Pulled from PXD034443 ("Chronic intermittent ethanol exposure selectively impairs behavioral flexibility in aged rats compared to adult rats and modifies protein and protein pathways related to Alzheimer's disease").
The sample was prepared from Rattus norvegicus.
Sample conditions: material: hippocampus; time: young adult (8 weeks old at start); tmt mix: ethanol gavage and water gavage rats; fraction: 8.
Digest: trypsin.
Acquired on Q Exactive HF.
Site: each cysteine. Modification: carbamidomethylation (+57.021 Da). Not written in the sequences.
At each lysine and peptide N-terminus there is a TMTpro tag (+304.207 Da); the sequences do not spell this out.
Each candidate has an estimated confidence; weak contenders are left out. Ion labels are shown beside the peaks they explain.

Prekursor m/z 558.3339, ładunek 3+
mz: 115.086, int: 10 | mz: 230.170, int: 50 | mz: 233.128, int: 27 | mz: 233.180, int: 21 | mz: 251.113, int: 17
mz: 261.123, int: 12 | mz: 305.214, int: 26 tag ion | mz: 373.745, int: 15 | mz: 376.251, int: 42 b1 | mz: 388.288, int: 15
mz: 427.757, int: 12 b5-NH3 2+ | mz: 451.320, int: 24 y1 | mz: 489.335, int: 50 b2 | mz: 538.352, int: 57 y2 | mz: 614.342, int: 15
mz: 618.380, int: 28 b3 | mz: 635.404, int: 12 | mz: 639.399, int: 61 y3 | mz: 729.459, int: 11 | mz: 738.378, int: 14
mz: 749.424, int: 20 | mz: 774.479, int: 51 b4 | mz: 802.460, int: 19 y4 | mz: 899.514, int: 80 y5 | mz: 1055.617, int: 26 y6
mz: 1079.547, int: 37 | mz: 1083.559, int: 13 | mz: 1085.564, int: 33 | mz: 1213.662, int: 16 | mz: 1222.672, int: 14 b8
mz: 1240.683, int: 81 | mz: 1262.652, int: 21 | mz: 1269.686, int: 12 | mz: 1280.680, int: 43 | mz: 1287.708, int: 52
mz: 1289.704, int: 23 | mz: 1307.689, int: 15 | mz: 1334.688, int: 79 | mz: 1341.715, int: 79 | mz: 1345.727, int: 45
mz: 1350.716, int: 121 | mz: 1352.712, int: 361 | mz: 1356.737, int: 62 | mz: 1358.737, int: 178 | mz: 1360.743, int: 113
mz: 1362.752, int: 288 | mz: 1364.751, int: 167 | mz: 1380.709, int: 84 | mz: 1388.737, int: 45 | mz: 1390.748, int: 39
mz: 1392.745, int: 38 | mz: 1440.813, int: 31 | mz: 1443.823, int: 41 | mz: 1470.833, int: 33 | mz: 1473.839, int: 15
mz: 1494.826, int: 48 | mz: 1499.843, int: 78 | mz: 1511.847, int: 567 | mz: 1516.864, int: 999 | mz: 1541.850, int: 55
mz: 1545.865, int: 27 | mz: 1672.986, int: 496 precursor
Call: ALERPYTSK
Estimated confidence: high
Mass error: -0.4 ppm
Matched intensity: 19%
Cleavages seen: 8 of 8
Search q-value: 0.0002
Precursor neutral mass: 1671.980 Da